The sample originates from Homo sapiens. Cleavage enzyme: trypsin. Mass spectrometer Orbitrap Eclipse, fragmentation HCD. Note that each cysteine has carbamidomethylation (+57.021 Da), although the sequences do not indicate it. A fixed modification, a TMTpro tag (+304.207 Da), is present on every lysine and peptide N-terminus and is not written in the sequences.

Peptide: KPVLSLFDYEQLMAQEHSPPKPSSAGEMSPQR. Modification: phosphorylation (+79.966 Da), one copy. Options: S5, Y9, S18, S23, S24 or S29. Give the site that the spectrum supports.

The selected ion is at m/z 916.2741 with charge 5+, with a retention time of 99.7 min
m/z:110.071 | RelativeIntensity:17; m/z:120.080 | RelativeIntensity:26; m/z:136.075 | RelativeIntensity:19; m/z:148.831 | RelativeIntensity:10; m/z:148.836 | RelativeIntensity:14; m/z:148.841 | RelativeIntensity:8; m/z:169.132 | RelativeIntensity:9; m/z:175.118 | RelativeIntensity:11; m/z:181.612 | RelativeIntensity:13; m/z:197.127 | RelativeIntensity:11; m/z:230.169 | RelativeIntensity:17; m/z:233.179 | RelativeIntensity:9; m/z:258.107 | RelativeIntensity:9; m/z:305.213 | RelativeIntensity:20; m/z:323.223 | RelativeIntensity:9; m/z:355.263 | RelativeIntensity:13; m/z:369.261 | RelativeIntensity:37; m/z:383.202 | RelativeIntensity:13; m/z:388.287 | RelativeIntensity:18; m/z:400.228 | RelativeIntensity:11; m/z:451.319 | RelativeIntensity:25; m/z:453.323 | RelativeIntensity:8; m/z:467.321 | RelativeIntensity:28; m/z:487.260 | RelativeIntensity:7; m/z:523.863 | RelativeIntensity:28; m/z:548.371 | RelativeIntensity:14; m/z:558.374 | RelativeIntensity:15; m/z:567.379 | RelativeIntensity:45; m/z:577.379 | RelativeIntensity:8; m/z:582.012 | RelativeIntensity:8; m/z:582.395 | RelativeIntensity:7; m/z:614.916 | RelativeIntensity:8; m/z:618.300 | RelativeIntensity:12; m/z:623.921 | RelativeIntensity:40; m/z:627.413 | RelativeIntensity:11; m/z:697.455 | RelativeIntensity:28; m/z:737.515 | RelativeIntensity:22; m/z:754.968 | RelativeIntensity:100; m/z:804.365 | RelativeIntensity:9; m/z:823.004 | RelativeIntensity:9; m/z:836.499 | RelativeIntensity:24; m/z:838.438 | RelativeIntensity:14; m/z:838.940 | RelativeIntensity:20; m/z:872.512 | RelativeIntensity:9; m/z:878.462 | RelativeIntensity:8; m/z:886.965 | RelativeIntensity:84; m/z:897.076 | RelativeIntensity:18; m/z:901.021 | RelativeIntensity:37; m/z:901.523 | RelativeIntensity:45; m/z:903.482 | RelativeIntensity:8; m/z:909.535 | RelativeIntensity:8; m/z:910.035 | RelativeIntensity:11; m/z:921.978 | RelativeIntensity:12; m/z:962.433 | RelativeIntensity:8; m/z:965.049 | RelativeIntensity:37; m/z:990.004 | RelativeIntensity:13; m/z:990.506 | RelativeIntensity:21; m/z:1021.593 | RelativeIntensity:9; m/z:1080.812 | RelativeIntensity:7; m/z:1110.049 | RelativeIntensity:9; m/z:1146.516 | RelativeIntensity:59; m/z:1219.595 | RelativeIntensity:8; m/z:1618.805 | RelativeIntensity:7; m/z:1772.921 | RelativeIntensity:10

Judged by y13++ at 838.438, y14++ at 886.965 and y11+ at 1146.516, the fit is to S18 and not to S23. ion(s): y13++ at 838.438, y14++ at 886.965 and y11+ at 1146.516 | fits: S18 | does not fit: S24. The ions b9++ at 836.499, b10++ at 901.021 and b11++ at 965.049 fit S18 and not Y9. Localized to S18: KPVLSLFDYEQLMAQEHS[+79.9663]PPKPSSAGEMSPQR.

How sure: near certain
Peak assignments: 110.071 immonium H, 120.080 immonium F, 136.075 immonium Y, 169.132 int PV-CO, 175.118 y1+, 197.127 int PV, 258.107 int EQ, 305.213 cleaved tag, 369.261 b1++, 383.202 y3-NH3+, 400.228 y3+, 467.321 b3++, 487.260 y4+, 523.863 b4++, 558.374 b5-H2O++, 567.379 b5++, 614.916 b6-H2O++, 618.300 y5+, 623.921 b6++, 627.413 int PPK, 697.455 b7++, 737.515 b1+, 754.968 b8++, 804.365 y7+, 836.499 b9++, 838.438 y13++, 838.940 y13++ 13C, 872.512 int PKPSSA, 886.965 y14++, 901.021 b10++, 901.523 b10++ 13C, 962.433 y9+, 965.049 b11++, 990.004 y16-H3PO4++, 990.506 y16-H3PO4++ 13C, 1021.593 b12++, 1146.516 y11+, 1219.595 y20-H3PO4++, 1772.921 y14+